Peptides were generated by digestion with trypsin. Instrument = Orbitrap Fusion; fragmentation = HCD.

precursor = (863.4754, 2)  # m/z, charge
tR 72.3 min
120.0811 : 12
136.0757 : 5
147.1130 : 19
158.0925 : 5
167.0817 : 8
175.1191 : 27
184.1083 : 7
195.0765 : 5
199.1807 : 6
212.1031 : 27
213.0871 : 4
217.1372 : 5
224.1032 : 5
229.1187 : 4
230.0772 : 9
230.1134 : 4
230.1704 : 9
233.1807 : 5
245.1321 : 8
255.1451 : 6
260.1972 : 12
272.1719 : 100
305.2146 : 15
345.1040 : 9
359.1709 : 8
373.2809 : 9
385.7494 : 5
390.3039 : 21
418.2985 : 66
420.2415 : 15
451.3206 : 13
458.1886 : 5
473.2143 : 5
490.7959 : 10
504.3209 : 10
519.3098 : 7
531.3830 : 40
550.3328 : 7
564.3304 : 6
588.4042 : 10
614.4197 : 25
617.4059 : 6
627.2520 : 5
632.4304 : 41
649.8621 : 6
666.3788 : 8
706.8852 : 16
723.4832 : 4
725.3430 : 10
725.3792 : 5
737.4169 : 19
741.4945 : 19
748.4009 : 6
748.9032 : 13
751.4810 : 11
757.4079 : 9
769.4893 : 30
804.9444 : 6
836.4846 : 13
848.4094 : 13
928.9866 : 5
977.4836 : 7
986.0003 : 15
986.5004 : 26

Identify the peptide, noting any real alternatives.
[+304.2071]-DVFAVYGIAVDPR
Match probability: 0.99

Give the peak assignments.
- y(1), 175.1191
- y(2), 272.1719
- b(1), 420.2415
- b(2), 519.3098
- b(3), 666.3788
- b(4), 737.4169
- b(5), 836.4846
- y(1)-NH3, 158.0925
- y(2)-NH3, 255.1451
- immonium F, 120.0811
- immonium Y, 136.0757
- whole tag, 305.2146

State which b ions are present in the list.
b1, b2, b3, b4 and b5.